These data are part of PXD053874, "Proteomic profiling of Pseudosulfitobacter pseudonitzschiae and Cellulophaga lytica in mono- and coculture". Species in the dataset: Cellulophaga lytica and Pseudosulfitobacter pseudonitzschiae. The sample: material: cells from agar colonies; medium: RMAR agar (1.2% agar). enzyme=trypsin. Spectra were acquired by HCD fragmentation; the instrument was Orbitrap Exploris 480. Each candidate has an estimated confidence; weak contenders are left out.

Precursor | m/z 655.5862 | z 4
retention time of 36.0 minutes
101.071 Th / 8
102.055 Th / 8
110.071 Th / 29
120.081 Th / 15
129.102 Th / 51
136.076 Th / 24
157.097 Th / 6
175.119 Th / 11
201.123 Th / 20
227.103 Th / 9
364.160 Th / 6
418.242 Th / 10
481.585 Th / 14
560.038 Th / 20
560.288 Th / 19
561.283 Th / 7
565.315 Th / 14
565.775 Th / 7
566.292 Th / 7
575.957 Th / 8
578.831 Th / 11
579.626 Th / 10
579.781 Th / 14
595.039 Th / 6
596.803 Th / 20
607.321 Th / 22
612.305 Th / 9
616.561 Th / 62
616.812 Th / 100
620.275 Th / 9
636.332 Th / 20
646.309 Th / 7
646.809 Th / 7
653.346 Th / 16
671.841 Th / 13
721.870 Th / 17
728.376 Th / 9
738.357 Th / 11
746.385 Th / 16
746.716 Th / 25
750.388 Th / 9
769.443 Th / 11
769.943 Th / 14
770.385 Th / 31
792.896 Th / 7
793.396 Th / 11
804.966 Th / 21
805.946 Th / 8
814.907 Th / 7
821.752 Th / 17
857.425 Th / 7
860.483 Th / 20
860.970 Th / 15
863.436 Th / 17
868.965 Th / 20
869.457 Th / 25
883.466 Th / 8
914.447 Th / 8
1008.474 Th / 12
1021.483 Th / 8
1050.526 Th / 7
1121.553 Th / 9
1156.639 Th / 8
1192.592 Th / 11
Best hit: GVPEHFNLPWHLAIEENAFKDR
P(correct): 99%
Precursor error: +4.8 ppm
Share of listed intensity explained: 53%
Bonds covered: 14 of 21
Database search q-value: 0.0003
Cleavage: one end was not made by the enzyme
Assignments:
101.071 Th / 8 = unassigned
102.055 Th / 8 = imm(E)
110.071 Th / 29 = imm(H)
120.081 Th / 15 = imm(F)
129.102 Th / 51 = a2
136.076 Th / 24 = unassigned
157.097 Th / 6 = b2
175.119 Th / 11 = y1
201.123 Th / 20 = unassigned
227.103 Th / 9 = unassigned
364.160 Th / 6 = internal PEH
418.242 Th / 10 = y3
481.585 Th / 14 = y12(3+)
560.038 Th / 20 = unassigned
560.288 Th / 19 = unassigned
561.283 Th / 7 = y9(2+)
565.315 Th / 14 = y4
565.775 Th / 7 = unassigned
566.292 Th / 7 = unassigned
575.957 Th / 8 = y14(3+)
578.831 Th / 11 = unassigned
579.626 Th / 10 = unassigned
579.781 Th / 14 = unassigned
595.039 Th / 6 = unassigned
596.803 Th / 20 = y10(2+)
607.321 Th / 22 = unassigned
612.305 Th / 9 = unassigned
616.561 Th / 62 = y20(4+)
616.812 Th / 100 = y20(4+) iso1
620.275 Th / 9 = unassigned
636.332 Th / 20 = unassigned
646.309 Th / 7 = unassigned
646.809 Th / 7 = unassigned
653.346 Th / 16 = y11(2+)
671.841 Th / 13 = unassigned
721.870 Th / 17 = y12(2+)
728.376 Th / 9 = unassigned
738.357 Th / 11 = internal PEHFNL
746.385 Th / 16 = y18(3+)
746.716 Th / 25 = y18(3+) iso1
750.388 Th / 9 = y6
769.443 Th / 11 = unassigned
769.943 Th / 14 = unassigned
770.385 Th / 31 = unassigned
792.896 Th / 7 = unassigned
793.396 Th / 11 = unassigned
804.966 Th / 21 = unassigned
805.946 Th / 8 = unassigned
814.907 Th / 7 = y13(2+)
821.752 Th / 17 = y20(3+)
857.425 Th / 7 = unassigned
860.483 Th / 20 = unassigned
860.970 Th / 15 = unassigned
863.436 Th / 17 = y14(2+)
868.965 Th / 20 = unassigned
869.457 Th / 25 = unassigned
883.466 Th / 8 = unassigned
914.447 Th / 8 = unassigned
1008.474 Th / 12 = y8
1021.483 Th / 8 = unassigned
1050.526 Th / 7 = y17(2+)
1121.553 Th / 9 = y9
1156.639 Th / 8 = unassigned
1192.592 Th / 11 = y10